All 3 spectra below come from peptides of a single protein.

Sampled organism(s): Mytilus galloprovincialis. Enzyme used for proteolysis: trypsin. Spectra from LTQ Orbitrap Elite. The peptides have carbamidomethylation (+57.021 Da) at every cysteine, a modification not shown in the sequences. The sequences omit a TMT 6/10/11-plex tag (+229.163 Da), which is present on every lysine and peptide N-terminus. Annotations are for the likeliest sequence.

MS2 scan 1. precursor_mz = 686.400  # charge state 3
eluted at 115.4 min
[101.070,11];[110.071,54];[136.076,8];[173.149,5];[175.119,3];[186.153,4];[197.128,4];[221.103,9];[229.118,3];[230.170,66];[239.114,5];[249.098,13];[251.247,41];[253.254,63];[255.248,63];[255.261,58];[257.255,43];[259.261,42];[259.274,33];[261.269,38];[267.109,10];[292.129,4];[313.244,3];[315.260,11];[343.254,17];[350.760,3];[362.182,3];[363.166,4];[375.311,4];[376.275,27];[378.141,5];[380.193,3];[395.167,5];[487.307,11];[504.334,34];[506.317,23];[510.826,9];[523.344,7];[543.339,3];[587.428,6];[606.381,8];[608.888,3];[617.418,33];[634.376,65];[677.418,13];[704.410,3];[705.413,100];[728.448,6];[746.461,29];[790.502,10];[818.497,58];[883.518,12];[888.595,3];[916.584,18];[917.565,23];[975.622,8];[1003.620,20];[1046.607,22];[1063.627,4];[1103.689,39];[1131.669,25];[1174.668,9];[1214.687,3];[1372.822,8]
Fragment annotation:
101.070 Imm-Q
110.071 Imm-H
136.076 Imm-Y
229.118 internal VE
230.170 intact tag
239.114 internal HE-CO
249.098 internal HE-H2O
267.109 internal HE
292.129 internal YQ
315.260 a1
343.254 b1
362.182 internal HEI-H2O
363.166 internal YQA
376.275 y1
380.193 internal HEI
395.167 internal EQH
487.307 y2-NH3
504.334 y2
506.317 b2
606.381 a3
617.418 y3
634.376 b3
677.418 a4
705.413 b4
728.448 y4-H2O
746.461 y4
790.502 a5
818.497 b5
883.518 y5
917.565 b6
1046.607 b7
1174.668 b8
Proposed sequence: LYQAIVEQHEIQK 99%

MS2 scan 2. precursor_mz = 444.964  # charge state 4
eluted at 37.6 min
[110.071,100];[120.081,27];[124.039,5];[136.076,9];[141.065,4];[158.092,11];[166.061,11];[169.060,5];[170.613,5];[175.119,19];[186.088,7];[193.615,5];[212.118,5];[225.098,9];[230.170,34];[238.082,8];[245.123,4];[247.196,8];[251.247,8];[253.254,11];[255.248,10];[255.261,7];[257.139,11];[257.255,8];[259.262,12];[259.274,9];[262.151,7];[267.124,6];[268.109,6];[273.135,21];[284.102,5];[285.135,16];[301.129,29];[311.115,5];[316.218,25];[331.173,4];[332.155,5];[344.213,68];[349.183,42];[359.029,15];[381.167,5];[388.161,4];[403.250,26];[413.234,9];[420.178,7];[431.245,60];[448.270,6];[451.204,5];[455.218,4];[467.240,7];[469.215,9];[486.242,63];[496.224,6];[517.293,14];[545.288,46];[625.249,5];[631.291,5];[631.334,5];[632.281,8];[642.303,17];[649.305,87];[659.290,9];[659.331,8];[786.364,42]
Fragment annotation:
110.071 Imm-H
120.081 Imm-F
136.076 Imm-Y
158.092 y1-NH3
175.119 y1
186.088 internal NA
225.098 internal HS
230.170 intact tag
245.123 y2-NH3
257.139 internal FH-CO
262.151 y2
273.135 internal HY-CO
285.135 internal FH
301.129 internal HY
316.218 a1
331.173 y3-H2O
332.155 y3-NH3
344.213 b1
349.183 y3
388.161 internal YHS
403.250 a2
413.234 b2-H2O
431.245 b2
469.215 y4-NH3
486.242 y4
517.293 a3
545.288 b3
631.291 y5-H2O
631.334 a4
632.281 y5-NH3
642.303 b4-NH3
649.305 y5
659.331 b4
786.364 y6
Proposed sequence: NSNNANFHYHSSR 99%

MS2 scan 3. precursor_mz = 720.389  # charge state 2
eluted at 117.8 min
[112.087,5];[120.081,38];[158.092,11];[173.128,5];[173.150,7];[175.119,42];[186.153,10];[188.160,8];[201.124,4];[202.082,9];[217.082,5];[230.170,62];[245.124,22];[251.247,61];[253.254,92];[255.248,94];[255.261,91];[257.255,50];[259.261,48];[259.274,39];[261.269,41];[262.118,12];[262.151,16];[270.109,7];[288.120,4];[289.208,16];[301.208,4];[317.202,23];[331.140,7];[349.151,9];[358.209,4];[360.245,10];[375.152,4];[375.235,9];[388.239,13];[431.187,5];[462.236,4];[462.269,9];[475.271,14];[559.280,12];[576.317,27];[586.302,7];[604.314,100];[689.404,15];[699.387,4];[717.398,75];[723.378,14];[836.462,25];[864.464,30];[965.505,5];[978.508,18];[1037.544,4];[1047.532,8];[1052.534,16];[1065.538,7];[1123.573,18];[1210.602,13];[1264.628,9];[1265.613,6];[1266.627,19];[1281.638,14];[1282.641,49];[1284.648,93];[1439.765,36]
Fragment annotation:
112.087 Imm-R-NH3
120.081 Imm-F
158.092 y1-NH3
175.119 y1
230.170 intact tag
245.124 y2-NH3
262.151 y2
270.109 internal ASE-H2O
288.120 internal ASE
289.208 a1
317.202 b1
331.140 internal FNS-H2O
349.151 internal FNS
358.209 y3-NH3
360.245 a2
375.235 y3
388.239 b2
462.236 internal IFNS
462.269 y4
475.271 b3
559.280 y5-NH3
576.317 a4
586.302 b4-H2O
604.314 b4
689.404 a5
699.387 b5-H2O
717.398 b5
723.378 y6
836.462 y7
864.464 b6
965.505 y8
978.508 b7
1037.544 a8
1047.532 b8-H2O
1052.534 y9
1065.538 b8
1123.573 y10
1439.765 parent
Proposed sequence: SASEIFNSISR 99%

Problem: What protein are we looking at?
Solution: Uncharacterized protein (MGAL_10B060635, A0A8B6GB76).

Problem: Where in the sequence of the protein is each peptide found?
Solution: LYQAIVEQHEIQK (176-188), SASEIFNSISR (380-390), NSNNANFHYHSSR (401-413).

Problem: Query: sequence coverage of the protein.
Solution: A total of 37 of 428 residues (9%).